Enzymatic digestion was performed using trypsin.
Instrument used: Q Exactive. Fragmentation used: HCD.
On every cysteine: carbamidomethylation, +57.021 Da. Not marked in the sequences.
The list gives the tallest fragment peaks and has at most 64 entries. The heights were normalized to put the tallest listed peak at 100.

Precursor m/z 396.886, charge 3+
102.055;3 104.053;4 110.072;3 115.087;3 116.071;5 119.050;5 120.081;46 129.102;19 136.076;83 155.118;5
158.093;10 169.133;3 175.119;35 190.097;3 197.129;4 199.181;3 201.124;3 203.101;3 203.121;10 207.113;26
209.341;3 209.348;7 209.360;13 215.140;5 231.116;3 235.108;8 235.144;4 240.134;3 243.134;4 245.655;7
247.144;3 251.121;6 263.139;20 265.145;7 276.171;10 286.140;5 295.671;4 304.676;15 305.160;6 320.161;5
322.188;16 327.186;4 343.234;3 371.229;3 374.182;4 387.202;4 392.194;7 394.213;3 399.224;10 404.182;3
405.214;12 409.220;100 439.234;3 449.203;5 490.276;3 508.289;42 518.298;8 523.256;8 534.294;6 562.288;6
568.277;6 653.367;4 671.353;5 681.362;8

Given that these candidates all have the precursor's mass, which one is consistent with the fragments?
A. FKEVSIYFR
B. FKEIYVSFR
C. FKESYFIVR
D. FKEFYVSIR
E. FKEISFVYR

B, FKEIYVSFR. The matched b and y ions number 4 for A, 9 for B, 3 for C, 3 for D and 5 for E.

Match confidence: firm
Peaks accounted for: 102.055 [Imm-E] | 120.081 [Imm-F] | 136.076 [Imm-Y] | 158.093 [y1-17] | 175.119 [y1] | 207.113 [internal SF-28] | 215.140 [internal EI-28] | 235.108 [internal SF] | 235.144 [internal YV-28] | 243.134 [internal EI] | 263.139 [internal YV] | 276.171 [b2] | 305.160 [y2-17] | 322.188 [y2] | 371.229 [internal KEI] | 387.202 [b3-18] | 392.194 [y3-17] | 405.214 [b3] | 409.220 [y3] | 490.276 [y4-18] | 508.289 [y4] | 518.298 [b4] | 534.294 [internal KEIY] | 653.367 [a5] | 671.353 [y5] | 681.362 [b5]